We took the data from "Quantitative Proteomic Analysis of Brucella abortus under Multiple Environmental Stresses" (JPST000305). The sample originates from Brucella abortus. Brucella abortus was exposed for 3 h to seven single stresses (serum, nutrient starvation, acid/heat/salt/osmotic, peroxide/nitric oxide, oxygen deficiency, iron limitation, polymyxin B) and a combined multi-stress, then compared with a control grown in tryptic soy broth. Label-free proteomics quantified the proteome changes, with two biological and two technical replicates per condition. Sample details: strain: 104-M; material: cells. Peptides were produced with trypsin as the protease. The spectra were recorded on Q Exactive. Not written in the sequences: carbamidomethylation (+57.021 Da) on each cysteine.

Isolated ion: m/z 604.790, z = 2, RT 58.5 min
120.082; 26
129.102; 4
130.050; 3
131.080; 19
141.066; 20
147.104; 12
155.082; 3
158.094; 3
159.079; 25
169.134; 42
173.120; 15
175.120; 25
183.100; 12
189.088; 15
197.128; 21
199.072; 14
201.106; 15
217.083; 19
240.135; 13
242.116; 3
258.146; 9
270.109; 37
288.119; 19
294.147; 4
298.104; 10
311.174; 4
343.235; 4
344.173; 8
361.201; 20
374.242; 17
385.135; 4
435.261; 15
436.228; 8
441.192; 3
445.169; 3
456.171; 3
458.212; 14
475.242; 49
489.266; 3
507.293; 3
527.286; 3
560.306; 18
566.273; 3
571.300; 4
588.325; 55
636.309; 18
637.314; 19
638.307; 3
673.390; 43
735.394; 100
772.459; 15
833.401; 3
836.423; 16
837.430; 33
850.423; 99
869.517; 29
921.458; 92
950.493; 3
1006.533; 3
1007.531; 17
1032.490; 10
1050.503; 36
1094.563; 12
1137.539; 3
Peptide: ASEADFLNWR (99%)
PTMs: none
Formula: C54H77N15O17
Calculated monoisotopic mass: 1207.5622 Da
Intensity explained: 61%
Order not shown by the fragments: none
What each peak is:
120.082; 26 [imm(F)]
129.102; 4 [unassigned]
130.050; 3 [unassigned]
131.080; 19 [a2]
141.066; 20 [b2-H2O]
147.104; 12 [unassigned]
155.082; 3 [unassigned]
158.094; 3 [y1-NH3]
159.079; 25 [b2]
169.134; 42 [unassigned]
173.120; 15 [unassigned]
175.120; 25 [y1]
183.100; 12 [unassigned]
189.088; 15 [int. SE-CO]
197.128; 21 [unassigned]
199.072; 14 [int. SE-H2O]
201.106; 15 [unassigned]
217.083; 19 [int. SE]
240.135; 13 [unassigned]
242.116; 3 [unassigned]
258.146; 9 [unassigned]
270.109; 37 [b3-H2O]
288.119; 19 [b3]
294.147; 4 [unassigned]
298.104; 10 [unassigned]
311.174; 4 [unassigned]
343.235; 4 [unassigned]
344.173; 8 [y2-NH3]
361.201; 20 [y2]
374.242; 17 [unassigned]
385.135; 4 [unassigned]
435.261; 15 [unassigned]
436.228; 8 [unassigned]
441.192; 3 [unassigned]
445.169; 3 [unassigned]
456.171; 3 [b5-H2O]
458.212; 14 [y3-NH3]
475.242; 49 [y3]
489.266; 3 [unassigned]
507.293; 3 [unassigned]
527.286; 3 [unassigned]
560.306; 18 [unassigned]
566.273; 3 [unassigned]
571.300; 4 [y4-NH3]
588.325; 55 [y4]
636.309; 18 [unassigned]
637.314; 19 [unassigned]
638.307; 3 [unassigned]
673.390; 43 [unassigned]
735.394; 100 [y5]
772.459; 15 [unassigned]
833.401; 3 [y6-NH3]
836.423; 16 [unassigned]
837.430; 33 [unassigned]
850.423; 99 [y6]
869.517; 29 [unassigned]
921.458; 92 [y7]
950.493; 3 [unassigned]
1006.533; 3 [unassigned]
1007.531; 17 [unassigned]
1032.490; 10 [y8-H2O]
1050.503; 36 [y8]
1094.563; 12 [unassigned]
1137.539; 3 [y9]